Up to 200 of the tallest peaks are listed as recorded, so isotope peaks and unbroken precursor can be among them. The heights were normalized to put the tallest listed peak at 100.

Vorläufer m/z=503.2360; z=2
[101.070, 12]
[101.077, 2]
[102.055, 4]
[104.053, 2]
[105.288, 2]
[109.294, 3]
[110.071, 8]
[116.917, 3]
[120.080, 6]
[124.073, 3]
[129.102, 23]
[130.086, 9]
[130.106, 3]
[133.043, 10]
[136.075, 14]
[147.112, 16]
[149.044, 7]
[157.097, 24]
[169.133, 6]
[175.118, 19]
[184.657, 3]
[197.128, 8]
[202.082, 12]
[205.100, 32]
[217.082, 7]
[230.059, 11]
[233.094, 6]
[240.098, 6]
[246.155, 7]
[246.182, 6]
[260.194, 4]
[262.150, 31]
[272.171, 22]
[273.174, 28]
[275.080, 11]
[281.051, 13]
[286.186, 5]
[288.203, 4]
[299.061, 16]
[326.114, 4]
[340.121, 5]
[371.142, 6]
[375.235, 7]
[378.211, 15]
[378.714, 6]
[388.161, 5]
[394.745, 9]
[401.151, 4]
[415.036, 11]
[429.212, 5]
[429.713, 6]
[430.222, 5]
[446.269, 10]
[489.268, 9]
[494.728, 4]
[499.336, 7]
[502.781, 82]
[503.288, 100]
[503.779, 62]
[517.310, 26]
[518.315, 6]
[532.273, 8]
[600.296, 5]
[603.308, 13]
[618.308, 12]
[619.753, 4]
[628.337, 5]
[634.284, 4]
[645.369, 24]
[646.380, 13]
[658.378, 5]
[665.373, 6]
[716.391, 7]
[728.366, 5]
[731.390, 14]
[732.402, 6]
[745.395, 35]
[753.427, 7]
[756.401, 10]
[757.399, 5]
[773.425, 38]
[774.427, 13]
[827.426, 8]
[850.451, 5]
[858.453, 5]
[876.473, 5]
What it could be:
- C(+57.02)NLEDQVK [0.90]
Modifications: carbamidomethylation on C1
Calculated mass: 1004.4597 Da
Precursor error: -2.2 ppm
Matched intensity: 15%
Backbone bonds with an ion: 5 of 7
Organism: Homo sapiens
Observed mass: 1004.457 Da
Order not shown by the fragments: C1-N2, D5-Q6
Assignments:
mz,ion
101.070,Q immonium
102.055,E immonium
129.102,y1-H2O
130.086,y1-NH3
130.106,y1-H2O+i
133.043,a1
147.112,y1
246.182,y2
275.080,b2
371.142,b3-NH3
388.161,b3
489.268,y4
494.728,precursor-NH3(2+)
600.296,y5-H2O
618.308,y5
731.390,y6
827.426,y7-H2O

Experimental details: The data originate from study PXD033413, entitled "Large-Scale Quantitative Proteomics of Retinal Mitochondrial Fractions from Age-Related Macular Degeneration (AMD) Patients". The origin of the sample is Homo sapiens. RPE pellets freeze/thawed, differential centrifugation to organelle-enriched fraction; surfactant cocktail extraction, precipitation, on-pellet tryptic digestion; nano-LC (65 cm C18, 180 min) Orbitrap Fusion Lumos DDA, HCD, 240k MS1 (IonStar label-free). The protease here was trypsin. MS instrument: Orbitrap Fusion Lumos.